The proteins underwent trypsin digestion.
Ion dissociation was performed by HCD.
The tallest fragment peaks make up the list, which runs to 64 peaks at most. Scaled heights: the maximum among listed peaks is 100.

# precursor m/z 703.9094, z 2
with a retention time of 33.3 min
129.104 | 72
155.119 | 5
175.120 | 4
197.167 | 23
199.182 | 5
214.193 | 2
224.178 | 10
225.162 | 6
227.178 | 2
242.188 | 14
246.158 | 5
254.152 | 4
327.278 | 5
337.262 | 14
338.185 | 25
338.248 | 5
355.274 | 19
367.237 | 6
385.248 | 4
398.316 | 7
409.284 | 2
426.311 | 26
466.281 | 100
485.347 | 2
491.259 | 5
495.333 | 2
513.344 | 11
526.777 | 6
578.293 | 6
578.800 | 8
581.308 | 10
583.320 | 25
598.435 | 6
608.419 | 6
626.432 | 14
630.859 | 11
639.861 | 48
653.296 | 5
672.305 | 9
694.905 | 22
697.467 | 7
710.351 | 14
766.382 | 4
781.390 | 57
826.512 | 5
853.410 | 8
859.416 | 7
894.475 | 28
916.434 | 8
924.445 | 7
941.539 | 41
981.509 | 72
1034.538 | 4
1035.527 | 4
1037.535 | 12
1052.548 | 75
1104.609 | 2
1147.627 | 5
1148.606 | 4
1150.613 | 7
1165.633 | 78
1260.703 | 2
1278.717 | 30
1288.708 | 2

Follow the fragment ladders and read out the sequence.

The neutral mass is 1405.804 Da for the 2+ precursor at m/z 703.9094.

y fragments, read from the C-terminus, starting with one water and one proton (19.018):
y 466.281: +447.263 = residues left unassigned
y 581.308: +115.027 = D
y 710.351: +129.043 = E
y 781.390: +71.039 = A
y 894.475: +113.085 = L/I
y 981.509: +87.034 = S
y 1052.548: +71.039 = A
y 1165.633: +113.085 = L/I
y 1278.717: +113.084 = L/I
The last y ion falls 128.09 short of MH+, which corresponds to K

b ions read from the N-terminal end; the starting point is a proton (1.007):
b2 242.188: +241.181 = perhaps K + L/I (order unknown)
b3 355.274: +113.086 = L/I
b4 426.311: +71.037 = A
b5 513.344: +87.033 = S
b6 626.432: +113.088 = L/I
b7 697.467: +71.035 = A
b8 826.512: +129.045 = E
b9 941.539: +115.027 = D
b10 1104.609: +163.070 = Y
b11 1260.703: +156.094 = R
Remaining mass between the last b ion and MH+ - H2O: 128.10 = K

The spectrum is assigned to KLLASIAEDYRK, calculated mass 1405.793 Da. Caveat: nothing in these steps tells L from I.

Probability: 99%
Peak assignments:
129.104 y1-H2O+
199.182 internal LL-CO
214.193 a2+
224.178 b2-H2O+
225.162 b2-NH3+
227.178 internal LL
242.188 b2+
327.278 a3+
337.262 b3-H2O+
338.248 b3-NH3+
355.274 b3+
385.248 internal LLAS
398.316 a4+
409.284 b4-NH3+
426.311 b4+
466.281 y3+
485.347 a5+
491.259 y8++
495.333 b5-H2O+
513.344 b5+
526.777 y9++
581.308 y4+
583.320 y10++
598.435 a6+
608.419 b6-H2O+
626.432 b6+
630.859 b11++
639.861 y11++
694.905 parent-H2O++
697.467 b7+
710.351 y5+
781.390 y6+
826.512 b8+
894.475 y7+
941.539 b9+
981.509 y8+
1034.538 y9-H2O+
1035.527 y9-NH3+
1052.548 y9+
1104.609 b10+
1147.627 y10-H2O+
1148.606 y10-NH3+
1165.633 y10+
1260.703 b11+
1278.717 y11+